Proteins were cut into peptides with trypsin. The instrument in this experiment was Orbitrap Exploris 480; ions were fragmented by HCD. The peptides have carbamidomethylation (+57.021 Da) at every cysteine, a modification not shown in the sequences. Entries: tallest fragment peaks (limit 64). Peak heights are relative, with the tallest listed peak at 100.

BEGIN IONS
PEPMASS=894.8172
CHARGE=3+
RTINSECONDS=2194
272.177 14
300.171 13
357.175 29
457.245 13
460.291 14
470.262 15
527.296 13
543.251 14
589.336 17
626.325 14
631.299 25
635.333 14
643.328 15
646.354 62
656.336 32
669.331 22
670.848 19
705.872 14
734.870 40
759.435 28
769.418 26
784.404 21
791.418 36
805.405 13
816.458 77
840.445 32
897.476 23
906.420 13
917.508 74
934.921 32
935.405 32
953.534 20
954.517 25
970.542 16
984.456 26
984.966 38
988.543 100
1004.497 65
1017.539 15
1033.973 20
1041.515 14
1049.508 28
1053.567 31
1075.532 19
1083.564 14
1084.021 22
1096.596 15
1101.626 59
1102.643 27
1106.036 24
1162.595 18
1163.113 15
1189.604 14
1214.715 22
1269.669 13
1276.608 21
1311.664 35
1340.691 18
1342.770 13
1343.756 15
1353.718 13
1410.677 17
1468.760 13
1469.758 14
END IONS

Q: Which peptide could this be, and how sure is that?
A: IRDAAEQLGVSEAQLLATGLGESVVR, 0.99

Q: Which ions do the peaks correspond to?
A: 357.175 = int(GLGE); 460.291 = y4+; 527.296 = b5+; 589.336 = y5+; 626.325 = b12-H2O++; 635.333 = b12++; 646.354 = y6+; 656.336 = b6+; 670.848 = b13++; 734.870 = b14++; 759.435 = y7+; 784.404 = b7+; 791.418 = b15++; 816.458 = y8+; 897.476 = b8+; 917.508 = y9+; 954.517 = b9+; 970.542 = y10-H2O+; 988.543 = y10+; 1053.567 = b10+; 1101.626 = y11+; 1214.715 = y12+; 1340.691 = b13+; 1342.770 = y13+; 1468.760 = b14+; 1469.758 = b14+ M+1
Further peaks fit a co-eluting peptide: AVSAGAQAIALGDADVVVVGGMESMSNAPYISHTMR, 4+, precursor 894.69. Ions: 457.245 = b6+; 631.299 = y5+; 769.418 = b9+; 1004.497 = y8+; 1075.532 = y9+; 1276.608 = y11+; 1311.664 = b15+